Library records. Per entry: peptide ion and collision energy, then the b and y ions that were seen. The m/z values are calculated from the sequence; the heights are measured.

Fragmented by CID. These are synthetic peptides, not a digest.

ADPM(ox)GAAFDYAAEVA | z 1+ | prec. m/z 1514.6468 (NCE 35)
m/z: 488.181; I: 1; label: b5
m/z: 559.218; I: 1; label: b6
m/z: 623.304; I: 1; label: y6
m/z: 630.255; I: 1; label: b7
m/z: 738.330; I: 1; label: y7
m/z: 777.324; I: 3; label: b8
m/z: 885.399; I: 1; label: y8
m/z: 892.351; I: 3; label: b9
m/z: 956.436; I: 1; label: y9
m/z: 1055.414; I: 10; label: b10
m/z: 1084.495; I: 1; label: y11
m/z: 1126.451; I: 16; label: b11
m/z: 1197.488; I: 18; label: b12
m/z: 1231.530; I: 1; label: y12
m/z: 1326.531; I: 36; label: b13
m/z: 1328.583; I: 19; label: y13
m/z: 1425.599; I: 100; label: b14
m/z: 1443.610; I: 1; label: y14

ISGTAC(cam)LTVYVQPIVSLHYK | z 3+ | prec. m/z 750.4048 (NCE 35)
m/z: 258.145; I: 2; label: b3
m/z: 310.176; I: 5; label: y2
m/z: 324.179; I: 1; label: y5++
m/z: 359.193; I: 4; label: b4
m/z: 430.230; I: 7; label: b5
m/z: 430.255; I: 7; label: y7++
m/z: 447.235; I: 5; label: y3
m/z: 478.782; I: 23; label: y8++
m/z: 542.811; I: 5; label: y9++
m/z: 560.319; I: 3; label: y4
m/z: 590.260; I: 7; label: b6
m/z: 592.345; I: 7; label: y10++
m/z: 647.351; I: 14; label: y5
m/z: 673.877; I: 16; label: y11++
m/z: 703.344; I: 8; label: b7
m/z: 723.411; I: 27; label: y12++
m/z: 746.420; I: 1; label: y6
m/z: 773.935; I: 21; label: y13++
m/z: 804.392; I: 4; label: b8
m/z: 830.477; I: 11; label: y14++
m/z: 859.504; I: 8; label: y7
m/z: 903.460; I: 15; label: b9
m/z: 910.492; I: 61; label: y15++
m/z: 946.011; I: 44; label: y16++
m/z: 956.556; I: 91; label: y8
m/z: 970.519; I: 5; label: b18++
m/z: 996.535; I: 13; label: y17++
m/z: 1025.046; I: 100; label: y18++
m/z: 1052.051; I: 3; label: b19++
m/z: 1066.524; I: 16; label: b10
m/z: 1068.562; I: 65; label: y19++
m/z: 1084.615; I: 15; label: y9
m/z: 1165.592; I: 6; label: b11
m/z: 1183.683; I: 6; label: y10
m/z: 1293.651; I: 7; label: b12
m/z: 1346.747; I: 4; label: y11
m/z: 1546.863; I: 1; label: y13
m/z: 1689.888; I: 1; label: b16

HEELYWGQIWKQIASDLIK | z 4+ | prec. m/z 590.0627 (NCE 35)
m/z: 187.144; I: 2; label: y3++
m/z: 255.121; I: 1; label: b4++
m/z: 260.197; I: 1; label: y2
m/z: 267.109; I: 1; label: b2
m/z: 288.174; I: 1; label: y5++
m/z: 323.692; I: 3; label: y6++
m/z: 336.653; I: 2; label: b5++
m/z: 339.210; I: 1; label: y9+++
m/z: 373.281; I: 2; label: y3
m/z: 380.234; I: 4; label: y7++
m/z: 396.151; I: 1; label: b3
m/z: 401.236; I: 2; label: y10+++
m/z: 429.693; I: 12; label: b6++
m/z: 438.931; I: 2; label: y11+++
m/z: 444.263; I: 5; label: y8++
m/z: 458.203; I: 7; label: b7++
m/z: 488.308; I: 6; label: y4
m/z: 490.910; I: 19; label: b11+++
m/z: 500.624; I: 9; label: y13+++
m/z: 508.311; I: 3; label: y9++
m/z: 509.235; I: 11; label: b4
m/z: 522.233; I: 6; label: b8++
m/z: 533.597; I: 28; label: b12+++
m/z: 562.651; I: 100; label: y14+++
m/z: 571.291; I: 43; label: b13+++
m/z: 575.340; I: 40; label: y5
m/z: 578.775; I: 16; label: b9++
m/z: 594.970; I: 3; label: b14+++
m/z: 601.351; I: 29; label: y10++
m/z: 617.005; I: 2; label: y15+++
m/z: 623.981; I: 5; label: b15+++
m/z: 646.377; I: 59; label: y6
m/z: 657.893; I: 17; label: y11++
m/z: 662.323; I: 2; label: b16+++
m/z: 671.814; I: 4; label: b10++
m/z: 672.299; I: 24; label: b5
m/z: 697.714; I: 1; label: y17+++
m/z: 700.018; I: 3; label: b17+++
m/z: 721.922; I: 8; label: y12++
m/z: 735.862; I: 17; label: b11++
m/z: 737.713; I: 8; label: b18+++
m/z: 740.728; I: 1; label: y18+++
m/z: 750.433; I: 27; label: y13++
m/z: 759.461; I: 6; label: y7
m/z: 799.891; I: 98; label: b12++
m/z: 843.472; I: 15; label: y14++
m/z: 856.433; I: 19; label: b13++
m/z: 858.378; I: 8; label: b6
m/z: 887.520; I: 2; label: y8
m/z: 891.952; I: 1; label: b14++
m/z: 915.400; I: 2; label: b7
m/z: 925.004; I: 1; label: y15++
m/z: 935.468; I: 2; label: b15++
m/z: 992.981; I: 1; label: b16++
m/z: 1015.615; I: 1; label: y9
m/z: 1043.458; I: 5; label: b8
m/z: 1049.523; I: 3; label: b17++
m/z: 1156.542; I: 1; label: b9
m/z: 1342.621; I: 1; label: b10
m/z: 1470.716; I: 1; label: b11

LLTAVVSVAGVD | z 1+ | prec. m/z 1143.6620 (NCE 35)
m/z: 597.397; I: 17; label: b6
m/z: 684.429; I: 5; label: b7
m/z: 783.497; I: 17; label: b8
m/z: 816.446; I: 1; label: y9
m/z: 854.535; I: 33; label: b9
m/z: 911.556; I: 37; label: b10
m/z: 1010.624; I: 100; label: b11
m/z: 1030.578; I: 2; label: y11

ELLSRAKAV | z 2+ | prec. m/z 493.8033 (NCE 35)
m/z: 189.123; I: 18; label: y2
m/z: 243.134; I: 16; label: b2
m/z: 272.682; I: 1; label: y5++
m/z: 300.179; I: 1; label: b5++
m/z: 316.198; I: 3; label: y6++
m/z: 317.218; I: 4; label: y3
m/z: 356.218; I: 8; label: b3
m/z: 372.740; I: 25; label: y7++
m/z: 388.255; I: 4; label: y4
m/z: 399.745; I: 5; label: b7++
m/z: 429.282; I: 22; label: y8++
m/z: 435.264; I: 100; label: b8++
m/z: 443.250; I: 18; label: b4
m/z: 544.357; I: 7; label: y5
m/z: 599.351; I: 6; label: b5
m/z: 631.389; I: 37; label: y6
m/z: 670.388; I: 8; label: b6
m/z: 744.473; I: 45; label: y7
m/z: 798.483; I: 33; label: b7
m/z: 857.557; I: 1; label: y8
m/z: 869.520; I: 2; label: b8

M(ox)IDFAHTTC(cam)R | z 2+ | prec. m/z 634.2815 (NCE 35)
m/z: 261.127; I: 15; label: b2
m/z: 335.150; I: 8; label: y2
m/z: 337.656; I: 8; label: y5++
m/z: 366.163; I: 2; label: b6++
m/z: 373.174; I: 1; label: y6++
m/z: 376.154; I: 34; label: b3
m/z: 436.197; I: 28; label: y3
m/z: 446.708; I: 25; label: y7++
m/z: 467.210; I: 1; label: b8++
m/z: 504.222; I: 52; label: y8++
m/z: 523.222; I: 15; label: b4
m/z: 537.245; I: 69; label: y4
m/z: 547.226; I: 5; label: b9++
m/z: 560.764; I: 7; label: y9++
m/z: 594.259; I: 37; label: b5
m/z: 674.304; I: 100; label: y5
m/z: 731.318; I: 32; label: b6
m/z: 745.341; I: 62; label: y6
m/z: 832.366; I: 18; label: b7
m/z: 892.409; I: 56; label: y7
m/z: 933.413; I: 5; label: b8
m/z: 1007.436; I: 68; label: y8
m/z: 1093.444; I: 6; label: b9
m/z: 1120.520; I: 7; label: y9

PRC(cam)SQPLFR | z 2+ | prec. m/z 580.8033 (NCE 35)
m/z: 175.119; I: 19; label: y1
m/z: 251.116; I: 3; label: b4++
m/z: 254.161; I: 24; label: b2
m/z: 315.145; I: 2; label: b5++
m/z: 322.187; I: 8; label: y2
m/z: 363.671; I: 11; label: b6++
m/z: 374.211; I: 2; label: y6++
m/z: 414.192; I: 7; label: b3
m/z: 420.213; I: 12; label: b7++
m/z: 435.271; I: 10; label: y3
m/z: 454.226; I: 6; label: y7++
m/z: 493.747; I: 15; label: b8++
m/z: 501.224; I: 16; label: b4
m/z: 532.277; I: 100; label: y8++
m/z: 532.324; I: 100; label: y4
m/z: 629.282; I: 47; label: b5
m/z: 660.383; I: 15; label: y5
m/z: 726.335; I: 10; label: b6
m/z: 747.415; I: 29; label: y6
m/z: 839.419; I: 38; label: b7
m/z: 907.445; I: 73; label: y7
m/z: 986.488; I: 60; label: b8
m/z: 1063.547; I: 1; label: y8

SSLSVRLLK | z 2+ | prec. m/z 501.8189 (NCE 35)
m/z: 147.113; I: 10; label: y1
m/z: 175.071; I: 7; label: b2
m/z: 260.197; I: 16; label: y2
m/z: 288.155; I: 4; label: b3
m/z: 315.682; I: 2; label: b6++
m/z: 358.245; I: 14; label: y6++
m/z: 372.224; I: 3; label: b7++
m/z: 373.281; I: 8; label: y3
m/z: 375.187; I: 7; label: b4
m/z: 414.787; I: 97; label: y7++
m/z: 428.766; I: 3; label: b8++
m/z: 458.303; I: 18; label: y8++
m/z: 474.256; I: 23; label: b5
m/z: 529.382; I: 22; label: y4
m/z: 628.450; I: 31; label: y5
m/z: 630.357; I: 16; label: b6
m/z: 715.482; I: 96; label: y6
m/z: 743.441; I: 34; label: b7
m/z: 828.567; I: 31; label: y7
m/z: 856.525; I: 100; label: b8
m/z: 915.599; I: 1; label: y8

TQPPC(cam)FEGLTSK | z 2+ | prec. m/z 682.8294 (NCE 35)
m/z: 230.114; I: 5; label: b2
m/z: 234.145; I: 1; label: y2
m/z: 327.166; I: 1; label: b3
m/z: 335.193; I: 1; label: y3
m/z: 424.219; I: 1; label: b4
m/z: 448.277; I: 1; label: y4
m/z: 505.298; I: 1; label: y5
m/z: 519.750; I: 1; label: y9++
m/z: 568.276; I: 100; label: y10++
m/z: 584.250; I: 1; label: b5
m/z: 632.306; I: 1; label: y11++
m/z: 634.341; I: 1; label: y6
m/z: 731.318; I: 1; label: b6
m/z: 781.409; I: 1; label: y7
m/z: 860.361; I: 1; label: b7
m/z: 917.382; I: 1; label: b8
m/z: 941.440; I: 1; label: y8
m/z: 1030.466; I: 1; label: b9
m/z: 1038.492; I: 2; label: y9
m/z: 1131.514; I: 1; label: b10
m/z: 1135.545; I: 27; label: y10
m/z: 1218.546; I: 1; label: b11